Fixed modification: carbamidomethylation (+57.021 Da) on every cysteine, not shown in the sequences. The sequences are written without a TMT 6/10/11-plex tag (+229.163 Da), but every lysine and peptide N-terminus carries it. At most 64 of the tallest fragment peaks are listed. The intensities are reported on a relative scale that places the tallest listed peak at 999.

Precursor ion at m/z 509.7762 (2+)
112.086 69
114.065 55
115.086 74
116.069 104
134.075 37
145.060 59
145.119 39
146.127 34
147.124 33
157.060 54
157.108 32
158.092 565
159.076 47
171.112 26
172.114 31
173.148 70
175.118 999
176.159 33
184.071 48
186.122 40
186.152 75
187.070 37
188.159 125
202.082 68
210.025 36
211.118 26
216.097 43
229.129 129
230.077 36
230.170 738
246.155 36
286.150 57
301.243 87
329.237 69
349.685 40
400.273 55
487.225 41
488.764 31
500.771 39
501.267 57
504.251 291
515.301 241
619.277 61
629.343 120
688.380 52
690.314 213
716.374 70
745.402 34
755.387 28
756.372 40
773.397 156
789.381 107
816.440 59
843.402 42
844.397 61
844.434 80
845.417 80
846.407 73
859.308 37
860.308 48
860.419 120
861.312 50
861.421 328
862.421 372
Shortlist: {"VADNSGAR": "confident, 99%"}
Mods: only the fixed ones; Calculated monoisotopic mass: 1017.5406 Da; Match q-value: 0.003; Protein: Large ribosomal subunit protein uL14c (rpl14, A0A0S2ICW7); Location: 10-17; Measured neutral mass: 1017.538 Da; Cleavage: one end was not made by the enzyme; Order not fixed by the main ion series: none
Fragment ions:
imm. R-NH3: 112.086
int(SG): 145.060
y1-H2O: 157.108
y1-NH3: 158.092
int(AD-CO): 159.076
y1: 175.118
int(NS-H2O): 184.071
int(AD): 187.070
int(NS): 202.082
int(SGA): 216.097
y2-NH3: 229.129
int(DN): 230.077
cleaved tag: 230.170
y2: 246.155
y3-NH3: 286.150
a1: 301.243
b1: 329.237
b2: 400.273
y5-NH3: 487.225
precursor-H2O++: 500.771
precursor-NH3++: 501.267
y5: 504.251
b3: 515.301
y6: 619.277
b4: 629.343
a5: 688.380
y7: 690.314
b5: 716.374
a6: 745.402
b6-H2O: 755.387
b6-NH3: 756.372
b6: 773.397
a7: 816.440
b7: 844.434

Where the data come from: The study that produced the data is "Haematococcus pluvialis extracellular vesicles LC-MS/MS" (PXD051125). Proteins were cut into peptides with trypsin.